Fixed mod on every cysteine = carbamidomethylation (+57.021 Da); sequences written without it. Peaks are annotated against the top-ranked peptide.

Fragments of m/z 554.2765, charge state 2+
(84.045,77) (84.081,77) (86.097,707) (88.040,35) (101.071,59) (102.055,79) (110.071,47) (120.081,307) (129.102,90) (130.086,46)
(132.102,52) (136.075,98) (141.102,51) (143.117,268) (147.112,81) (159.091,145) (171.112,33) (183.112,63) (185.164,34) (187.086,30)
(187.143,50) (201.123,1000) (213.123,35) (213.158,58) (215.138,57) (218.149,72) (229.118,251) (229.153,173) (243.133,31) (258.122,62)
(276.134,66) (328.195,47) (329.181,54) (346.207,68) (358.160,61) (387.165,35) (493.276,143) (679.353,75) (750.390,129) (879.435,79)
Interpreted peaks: y1+ 147.11; y2+ 218.15; y3+ 346.21; y4+ 493.28; y5+ 679.35; y6+ 750.39; y7+ 879.44; b2+ 229.12; b3+ 358.16; y1-H2O+ 129.10; y1-NH3+ 130.09; y3-H2O+ 328.20; y3-NH3+ 329.18; a1+ 88.04; a2+ 201.12; internal-LE-CO 215.14; internal-LE 243.13; internal-AW 258.12; internal-FQ 276.13; internal-EAW 387.17; imm. E-H2O 84.05; imm. K-NH3 84.08; imm. L/I 86.10; imm. Q 101.07; imm. E 102.06; imm. F 120.08; imm. W 159.09
Peptide call: DLEAWFQAK [high]
PTMs: none
Theoretical neutral mass: 1106.5397 Da
Explained intensity: 80%
Backbone bonds with an ion: 7 of 8
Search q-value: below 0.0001
Source protein: Keratin 92 (krt92, A0A8M1N5Q5)
Organism: Danio rerio
Precursor neutral mass: 1106.538 Da
Order not fixed by the main ion series: D1-L2

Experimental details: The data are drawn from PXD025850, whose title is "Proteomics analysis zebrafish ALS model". Origin (species): Danio rerio. Sample details: material: whole larvae; time: 6 days post fertilization. Proteolysis: trypsin. Spectrometer: Q Exactive.